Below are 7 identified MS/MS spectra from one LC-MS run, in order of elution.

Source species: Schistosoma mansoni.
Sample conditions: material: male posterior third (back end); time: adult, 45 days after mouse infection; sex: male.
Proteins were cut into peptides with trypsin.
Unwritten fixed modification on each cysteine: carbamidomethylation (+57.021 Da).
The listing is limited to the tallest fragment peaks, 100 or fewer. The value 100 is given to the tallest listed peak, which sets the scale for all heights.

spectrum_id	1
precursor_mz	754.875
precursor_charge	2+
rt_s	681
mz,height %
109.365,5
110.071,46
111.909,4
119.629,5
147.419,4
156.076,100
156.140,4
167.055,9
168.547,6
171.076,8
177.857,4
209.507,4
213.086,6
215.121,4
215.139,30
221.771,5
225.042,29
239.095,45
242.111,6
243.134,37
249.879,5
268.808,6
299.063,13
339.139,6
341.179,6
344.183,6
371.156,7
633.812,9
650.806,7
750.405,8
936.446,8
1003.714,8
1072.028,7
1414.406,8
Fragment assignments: 156.08 is y1, 110.07 is immonium H, 243.13 is b2, 215.14 is a2, 633.81 is y12(2+), 936.45 is y8, 750.41 is y6, 339.14 is internal-NHS, 344.18 is b3
Putative IDs:
#1 LETSAAADKNHSKH [highly likely, 90%]
Calculated monoisotopic mass: 1507.7379 Da
Cleavages seen: 5 of 13
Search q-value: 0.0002
Species: Schistosoma mansoni
Measured neutral mass: 1507.735 Da
Residues whose order the peaks leave open: L1-E2, S4-A6, A7-D8, K9-K13

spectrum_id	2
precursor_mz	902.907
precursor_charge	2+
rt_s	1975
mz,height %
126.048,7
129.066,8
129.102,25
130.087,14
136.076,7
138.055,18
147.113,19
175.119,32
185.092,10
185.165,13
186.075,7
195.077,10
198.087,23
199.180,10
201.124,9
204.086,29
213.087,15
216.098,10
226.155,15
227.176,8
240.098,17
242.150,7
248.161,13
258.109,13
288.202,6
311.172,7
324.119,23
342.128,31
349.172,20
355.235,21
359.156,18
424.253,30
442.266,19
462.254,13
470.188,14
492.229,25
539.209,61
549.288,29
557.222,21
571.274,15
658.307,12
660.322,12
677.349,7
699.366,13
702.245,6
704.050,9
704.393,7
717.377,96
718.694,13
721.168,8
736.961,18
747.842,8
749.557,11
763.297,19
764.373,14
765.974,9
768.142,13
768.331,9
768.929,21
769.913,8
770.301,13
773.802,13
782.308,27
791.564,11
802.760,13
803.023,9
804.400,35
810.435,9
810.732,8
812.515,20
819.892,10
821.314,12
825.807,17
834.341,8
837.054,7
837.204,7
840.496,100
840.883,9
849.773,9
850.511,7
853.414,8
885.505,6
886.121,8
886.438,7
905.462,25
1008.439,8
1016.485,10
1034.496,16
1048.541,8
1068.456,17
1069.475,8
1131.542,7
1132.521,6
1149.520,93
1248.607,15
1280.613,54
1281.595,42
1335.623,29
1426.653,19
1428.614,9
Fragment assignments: 717.38 is y6, 1149.52 is y10, 539.21 is b5-H2O, 804.40 is y7, 342.13 is b3, 1335.62 is y12, 905.46 is y8, 129.10 is y1-H2O, 492.23 is y4, 324.12 is b3-H2O, 557.22 is b5, 147.11 is y1, 359.16 is internal-TEQ, 1034.50 is y9, 213.09 is b2, 1248.61 is y11, 571.27 is internal-PKDET, 130.09 is y1-NH3, 470.19 is b4, 248.16 is y2, 699.37 is y6-H2O, 185.09 is a2, 1016.49 is y9-H2O, 195.08 is b2-H2O, 1428.61 is b13
Putative IDs:
#1 [-17.0265]-QTEQSVDETSPKDETK [almost certain, 99%]
Calculated monoisotopic mass: 1803.8010 Da
Cleavages seen: 13 of 15
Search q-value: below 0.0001
Species: Schistosoma mansoni
Measured neutral mass: 1803.799 Da
Residues whose order the peaks leave open: Q1-T2, P11-K12

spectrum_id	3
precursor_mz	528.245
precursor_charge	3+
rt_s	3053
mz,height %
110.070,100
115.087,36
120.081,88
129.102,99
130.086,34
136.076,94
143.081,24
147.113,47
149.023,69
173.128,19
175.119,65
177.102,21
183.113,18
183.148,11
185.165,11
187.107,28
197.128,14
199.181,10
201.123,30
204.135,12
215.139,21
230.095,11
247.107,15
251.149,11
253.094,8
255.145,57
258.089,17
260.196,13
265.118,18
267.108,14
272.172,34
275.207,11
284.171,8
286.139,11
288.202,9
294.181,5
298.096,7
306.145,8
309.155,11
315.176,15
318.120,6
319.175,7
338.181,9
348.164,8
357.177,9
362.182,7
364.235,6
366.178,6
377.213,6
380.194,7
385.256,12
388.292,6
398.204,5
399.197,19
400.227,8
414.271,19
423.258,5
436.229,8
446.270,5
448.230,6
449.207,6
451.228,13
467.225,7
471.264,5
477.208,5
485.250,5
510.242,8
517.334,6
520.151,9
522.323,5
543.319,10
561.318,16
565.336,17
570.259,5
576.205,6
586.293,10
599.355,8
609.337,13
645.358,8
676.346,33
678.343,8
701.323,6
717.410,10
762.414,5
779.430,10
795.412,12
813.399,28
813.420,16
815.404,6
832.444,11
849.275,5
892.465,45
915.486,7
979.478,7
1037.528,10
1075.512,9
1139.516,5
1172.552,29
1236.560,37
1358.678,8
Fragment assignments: 129.10 is y1-H2O, 120.08 is immonium F, 147.11 is y1, 1236.56 is y10, 115.09 is a2, 130.09 is y1-NH3, 143.08 is b2, 315.18 is y5-NH3(2+), 832.44 is y7, 275.21 is y2, 717.41 is y6, 1075.51 is y9-CH4SO, 979.48 is y8, 517.33 is y4, 388.29 is y3, 1139.52 is y9, 570.26 is y9(2+)
Putative IDs:
#1 AAGFPCM[+15.9949]DAEELKK [almost certain, 99%]
Calculated monoisotopic mass: 1581.7167 Da
Cleavages seen: 10 of 13
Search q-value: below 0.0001
Measured neutral mass: 1581.713 Da
Residues whose order the peaks leave open: G3-F4, A9-E10

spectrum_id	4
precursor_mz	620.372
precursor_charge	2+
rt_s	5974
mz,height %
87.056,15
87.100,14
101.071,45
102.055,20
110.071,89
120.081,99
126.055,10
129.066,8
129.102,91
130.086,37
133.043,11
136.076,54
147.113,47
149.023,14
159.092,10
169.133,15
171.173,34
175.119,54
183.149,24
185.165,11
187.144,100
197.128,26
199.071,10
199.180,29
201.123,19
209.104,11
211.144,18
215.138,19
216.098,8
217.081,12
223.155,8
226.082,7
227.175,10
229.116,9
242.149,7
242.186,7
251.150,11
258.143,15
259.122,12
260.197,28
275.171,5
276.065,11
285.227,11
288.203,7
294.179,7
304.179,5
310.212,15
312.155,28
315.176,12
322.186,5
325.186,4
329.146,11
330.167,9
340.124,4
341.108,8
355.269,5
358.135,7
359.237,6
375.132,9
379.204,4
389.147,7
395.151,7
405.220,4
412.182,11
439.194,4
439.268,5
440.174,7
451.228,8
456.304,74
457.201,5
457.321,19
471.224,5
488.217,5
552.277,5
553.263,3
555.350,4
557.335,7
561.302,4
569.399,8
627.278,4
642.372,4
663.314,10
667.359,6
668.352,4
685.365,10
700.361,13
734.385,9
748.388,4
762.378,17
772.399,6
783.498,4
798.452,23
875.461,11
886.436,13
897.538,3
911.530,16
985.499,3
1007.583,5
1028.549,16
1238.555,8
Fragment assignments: 187.14 is a2, 129.10 is y1-H2O, 147.11 is y1, 101.07 is immonium Q, 130.09 is y1-NH3, 260.20 is y2, 197.13 is b2-H2O, 215.14 is b2, 87.06 is immonium N, 569.40 is y5, 1007.58 is y9-H2O, 325.19 is b3-H2O, 783.50 is y7, 897.54 is y8
Putative IDs:
#1 TIQNDVIPVLK [almost certain, 99%]
Calculated monoisotopic mass: 1238.7234 Da
Cleavages seen: 6 of 10
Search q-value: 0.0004
Species: Schistosoma mansoni
Measured neutral mass: 1238.729 Da
Residues whose order the peaks leave open: T1-I2, D5-V6, I7-V9
Likely co-fragmented peptide: KLIAEGCNVLVCDLQK, charge 3, m/z 620.66; its peaks: 242.19 is b2, 275.17 is y2, 355.27 is b3, 555.35 is b5, 663.31 is y5, 762.38 is y6, 772.40 is b7, 875.46 is y7

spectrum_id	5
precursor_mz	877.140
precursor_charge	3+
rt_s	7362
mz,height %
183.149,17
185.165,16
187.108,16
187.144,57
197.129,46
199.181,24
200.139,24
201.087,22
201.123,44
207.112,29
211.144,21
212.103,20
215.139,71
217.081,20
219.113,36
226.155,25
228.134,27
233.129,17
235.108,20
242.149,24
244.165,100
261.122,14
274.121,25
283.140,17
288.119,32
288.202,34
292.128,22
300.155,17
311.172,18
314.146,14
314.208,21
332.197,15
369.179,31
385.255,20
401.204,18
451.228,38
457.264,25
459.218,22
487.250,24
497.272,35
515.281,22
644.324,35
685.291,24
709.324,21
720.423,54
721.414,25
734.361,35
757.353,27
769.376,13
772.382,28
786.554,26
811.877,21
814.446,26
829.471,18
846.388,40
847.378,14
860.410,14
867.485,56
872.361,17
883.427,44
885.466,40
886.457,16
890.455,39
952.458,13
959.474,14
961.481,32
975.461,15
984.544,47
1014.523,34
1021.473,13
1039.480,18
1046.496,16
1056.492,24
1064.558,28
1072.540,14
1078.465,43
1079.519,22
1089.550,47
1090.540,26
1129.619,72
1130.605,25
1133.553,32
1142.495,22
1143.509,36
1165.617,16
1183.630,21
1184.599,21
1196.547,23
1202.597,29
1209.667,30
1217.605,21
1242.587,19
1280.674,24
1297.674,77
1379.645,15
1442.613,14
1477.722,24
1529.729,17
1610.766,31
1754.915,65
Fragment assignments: 244.17 is y2, 984.54 is y19-H2O(2+), 1089.55 is y10, 201.12 is b2, 497.27 is b5-H2O, 644.32 is b6, 226.16 is y2-H2O, 515.28 is b5
Putative IDs:
#1 LSDKAESLGLVNSIIHDAGHTQVPK [highly likely, 90%]
Calculated monoisotopic mass: 2628.3871 Da
Cleavages seen: 5 of 24
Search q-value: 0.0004
Species: Schistosoma mansoni
Measured neutral mass: 2628.398 Da
Residues whose order the peaks leave open: L1-S2, D3-A5, S7-I15, H16-V23, P24-K25

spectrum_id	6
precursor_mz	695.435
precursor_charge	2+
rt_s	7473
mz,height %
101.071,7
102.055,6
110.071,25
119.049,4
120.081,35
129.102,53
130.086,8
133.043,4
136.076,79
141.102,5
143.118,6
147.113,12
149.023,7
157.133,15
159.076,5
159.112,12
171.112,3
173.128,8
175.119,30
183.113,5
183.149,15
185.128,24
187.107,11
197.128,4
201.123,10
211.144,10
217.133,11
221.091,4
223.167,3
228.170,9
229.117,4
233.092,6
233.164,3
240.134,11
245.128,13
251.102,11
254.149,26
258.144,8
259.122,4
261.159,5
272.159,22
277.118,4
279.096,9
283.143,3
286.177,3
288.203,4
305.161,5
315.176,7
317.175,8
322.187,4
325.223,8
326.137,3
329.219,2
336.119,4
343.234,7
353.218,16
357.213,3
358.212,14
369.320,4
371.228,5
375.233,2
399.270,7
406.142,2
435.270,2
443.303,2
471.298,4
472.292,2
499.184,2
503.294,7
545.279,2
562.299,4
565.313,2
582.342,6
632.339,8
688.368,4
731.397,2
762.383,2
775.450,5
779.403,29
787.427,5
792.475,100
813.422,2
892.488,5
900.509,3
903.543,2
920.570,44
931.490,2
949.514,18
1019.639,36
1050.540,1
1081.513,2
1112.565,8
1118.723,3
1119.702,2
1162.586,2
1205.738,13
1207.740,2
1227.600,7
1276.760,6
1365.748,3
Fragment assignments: 792.48 is y6, 920.57 is y7, 1019.64 is y8, 120.08 is immonium F, 175.12 is y1, 254.15 is b3-H2O, 185.13 is b2, 272.16 is b3, 353.22 is b4-H2O, 157.13 is a2, 358.21 is internal-PIF, 1205.74 is y10, 240.13 is internal-ASV-H2O, 325.22 is internal-VKP, 258.14 is internal-ASV, 343.23 is a4, 582.34 is y4, 371.23 is b4, 775.45 is y6-NH3, 305.16 is y2-NH3, 471.30 is internal-PIFI, 322.19 is y2, 357.21 is internal-ASVV, 286.18 is internal-SVV, 903.54 is y7-NH3, 565.31 is y4-NH3, 435.27 is y3
Putative IDs:
#1 LASVVKPIFIFR [almost certain, 99%]
Calculated monoisotopic mass: 1388.8544 Da
Cleavages seen: 9 of 11
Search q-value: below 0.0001
Species: Schistosoma mansoni
Measured neutral mass: 1388.855 Da
Residues whose order the peaks leave open: L1-A2, P7-I8
Likely co-fragmented peptide: YDYGIFEQSIR, charge 2, m/z 695.83; its peaks: 279.10 is b2, 288.20 is y2, 375.23 is y3, 499.18 is b4, 503.29 is y4, 632.34 is y5, 779.40 is y6, 892.49 is y7, 949.51 is y8, 1112.57 is y9, 1227.60 is y10

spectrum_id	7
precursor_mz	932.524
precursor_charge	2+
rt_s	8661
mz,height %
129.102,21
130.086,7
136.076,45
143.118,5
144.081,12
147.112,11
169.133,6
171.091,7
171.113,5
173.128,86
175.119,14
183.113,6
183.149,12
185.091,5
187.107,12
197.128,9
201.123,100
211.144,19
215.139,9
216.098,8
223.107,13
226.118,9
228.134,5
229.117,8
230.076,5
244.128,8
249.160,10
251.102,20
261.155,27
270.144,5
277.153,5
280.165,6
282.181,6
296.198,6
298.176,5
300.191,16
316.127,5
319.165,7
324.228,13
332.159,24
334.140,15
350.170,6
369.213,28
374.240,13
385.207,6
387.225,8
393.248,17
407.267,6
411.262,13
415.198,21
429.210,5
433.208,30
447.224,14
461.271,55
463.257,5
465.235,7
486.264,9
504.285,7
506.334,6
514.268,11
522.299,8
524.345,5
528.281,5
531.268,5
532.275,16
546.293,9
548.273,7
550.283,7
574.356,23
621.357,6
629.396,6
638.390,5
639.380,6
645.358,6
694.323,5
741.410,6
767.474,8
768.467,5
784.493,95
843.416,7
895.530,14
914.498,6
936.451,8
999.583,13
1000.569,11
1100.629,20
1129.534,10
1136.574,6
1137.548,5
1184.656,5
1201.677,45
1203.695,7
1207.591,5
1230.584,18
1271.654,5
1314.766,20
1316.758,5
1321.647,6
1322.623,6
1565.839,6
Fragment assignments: 461.27 is y4, 261.16 is y2, 574.36 is b5, 129.10 is y1-H2O, 374.24 is b3, 147.11 is y1, 244.13 is y2-NH3, 130.09 is y1-NH3
Putative IDs:
#1 LIFLSSASSLPSSISINK [highly likely, 90%]
Calculated monoisotopic mass: 1863.0353 Da
Cleavages seen: 5 of 17
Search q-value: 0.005
Species: Schistosoma mansoni
Measured neutral mass: 1863.033 Da
Residues whose order the peaks leave open: L1-F3, L4-S5, S6-I14, S15-I16